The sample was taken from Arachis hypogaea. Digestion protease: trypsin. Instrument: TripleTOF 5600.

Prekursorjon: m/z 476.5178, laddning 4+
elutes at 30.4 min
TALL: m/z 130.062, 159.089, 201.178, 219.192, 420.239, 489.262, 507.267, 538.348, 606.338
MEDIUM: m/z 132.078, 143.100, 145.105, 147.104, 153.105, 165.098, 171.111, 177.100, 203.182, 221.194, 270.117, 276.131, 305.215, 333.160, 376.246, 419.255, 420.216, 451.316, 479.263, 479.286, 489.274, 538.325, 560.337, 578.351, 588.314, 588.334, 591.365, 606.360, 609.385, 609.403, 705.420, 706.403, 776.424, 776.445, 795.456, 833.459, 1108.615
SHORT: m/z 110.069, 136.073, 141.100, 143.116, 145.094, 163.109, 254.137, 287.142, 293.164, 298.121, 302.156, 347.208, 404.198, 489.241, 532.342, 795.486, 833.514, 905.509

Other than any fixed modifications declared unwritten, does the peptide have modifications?
Yes - an iTRAQ 8-plex tag on the N-terminus and an iTRAQ 8-plex tag on K12.

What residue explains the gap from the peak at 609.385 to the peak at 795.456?
Spacing 186.071 -> tryptophan (W), residue mass 186.079.

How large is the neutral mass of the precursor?
1902.042 Da, the result of (m/z minus 1.00728) times 4.

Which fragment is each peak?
[(507.267, "b2"), (420.239, "b1"), (606.338, "b3"), (538.348, "y2"), (159.089, "W immonium"), (489.262, "b2-H2O"), (451.316, "y1"), (833.459, "b6"), (588.334, "b3-H2O"), (276.131, "internal FQ"), (578.351, "a3"), (609.385, "y3"), (479.286, "a2"), (795.456, "y4"), (776.445, "b5"), (171.111, "internal VA"), (591.365, "y3-H2O"), (705.420, "b4"), (905.509, "y5-H2O"), (143.116, "internal VA-CO")]

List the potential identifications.
(+304.21)-DSVVAGFQWASK(+304.21)
Certainty: 99%
Alternatives: -

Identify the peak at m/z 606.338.
That's b3 at m/z 606.338, in other words the first 3 residues (DSV), charge 1+.

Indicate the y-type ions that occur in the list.
y1, y2, y3 and y4.

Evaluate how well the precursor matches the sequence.
From the calculated m/z, 476.5188, an error of -2.1 ppm follows.

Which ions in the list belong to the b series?
b1, b2, b3, b4, b5 and b6.